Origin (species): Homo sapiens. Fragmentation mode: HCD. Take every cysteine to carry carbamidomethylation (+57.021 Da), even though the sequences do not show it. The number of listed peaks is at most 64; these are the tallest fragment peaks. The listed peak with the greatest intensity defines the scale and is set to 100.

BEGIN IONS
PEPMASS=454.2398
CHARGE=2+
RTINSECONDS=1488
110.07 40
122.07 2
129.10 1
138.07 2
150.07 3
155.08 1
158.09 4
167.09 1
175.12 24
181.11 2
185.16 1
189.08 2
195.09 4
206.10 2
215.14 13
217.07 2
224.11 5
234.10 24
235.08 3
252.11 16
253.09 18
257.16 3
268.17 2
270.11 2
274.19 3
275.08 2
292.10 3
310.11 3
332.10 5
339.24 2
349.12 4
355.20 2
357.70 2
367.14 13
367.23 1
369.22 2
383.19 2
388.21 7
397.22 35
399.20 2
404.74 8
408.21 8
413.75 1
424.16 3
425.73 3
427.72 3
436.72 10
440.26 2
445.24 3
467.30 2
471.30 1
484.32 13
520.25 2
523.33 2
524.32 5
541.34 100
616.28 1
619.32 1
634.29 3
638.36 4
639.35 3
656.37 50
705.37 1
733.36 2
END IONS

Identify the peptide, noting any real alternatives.
GGHDGPLVR
P(correct): 99%

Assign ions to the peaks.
[(110.07, "immonium H"), (155.08, "GP internal"), (158.09, "y1-NH3+"), (167.09, "GH-CO internal"), (175.12, "y1+"), (195.09, "GH internal"), (224.11, "a3+"), (234.10, "b3-H2O+"), (252.11, "b3+"), (253.09, "HD internal"), (257.16, "y2-NH3+"), (268.17, "GPL internal"), (270.11, "DGP internal"), (274.19, "y2+"), (310.11, "GHD internal"), (349.12, "b4-H2O+"), (367.14, "b4+"), (367.23, "GPLV internal"), (383.19, "DGPL internal"), (388.21, "y7-H2O++"), (397.22, "y7++"), (424.16, "b5+"), (425.73, "y8++"), (445.24, "p-H2O++"), (467.30, "y4-NH3+"), (484.32, "y4+"), (524.32, "y5-NH3+"), (541.34, "y5+"), (616.28, "b7-H2O+"), (634.29, "b7+"), (638.36, "y6-H2O+"), (639.35, "y6-NH3+"), (656.37, "y6+"), (705.37, "a8+"), (733.36, "b8+")]

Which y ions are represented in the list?
y1, y2, y4, y5, y6, y7 and y8.

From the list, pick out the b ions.
b3, b4, b5, b7 and b8.

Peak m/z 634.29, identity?
The ion observed at m/z 634.29 is b7+. It represents the first 7 residues (GGHDGPL), charge 1+.

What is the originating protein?
Kelch-like protein 3 (KLHL3, Q9UH77), residues 496 to 504; the same sequence is also encoded elsewhere (other genes: 1).